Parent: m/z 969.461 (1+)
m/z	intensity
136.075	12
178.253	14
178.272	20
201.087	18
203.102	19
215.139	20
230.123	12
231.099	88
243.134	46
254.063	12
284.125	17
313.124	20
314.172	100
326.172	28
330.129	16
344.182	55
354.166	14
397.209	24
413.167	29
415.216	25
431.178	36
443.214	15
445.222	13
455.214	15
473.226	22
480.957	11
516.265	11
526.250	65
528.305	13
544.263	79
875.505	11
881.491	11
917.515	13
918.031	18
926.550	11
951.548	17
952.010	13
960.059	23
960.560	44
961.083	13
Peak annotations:
y2+: 313.124
b2+: 231.099
b3+: 344.182
b4+: 473.226
b5+: 544.263
b4-H2O+: 455.214
b5-H2O+: 526.250
a2+: 203.102
a5+: 516.265
internal-LEA: 314.172
internal-ELEA: 443.214
imm Y: 136.075
Rank 1: TELEAIMY - 98%
Calculated monoisotopic mass: 968.4525 Da
Share of listed intensity explained: 48%
Bonds covered: 5 of 7
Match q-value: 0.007
Residues the ladder does not order: T1-E2, M7-Y8

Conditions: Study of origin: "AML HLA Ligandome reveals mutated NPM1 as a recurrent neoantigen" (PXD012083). Species of origin: Homo sapiens. Conditions of this sample: clinical group: acute myeloid leukemia; extract: HLA-bound peptides (immunoprecipitation). No enzymatic digestion preceded the measurement of these peptides. Fragment ions were generated by HCD.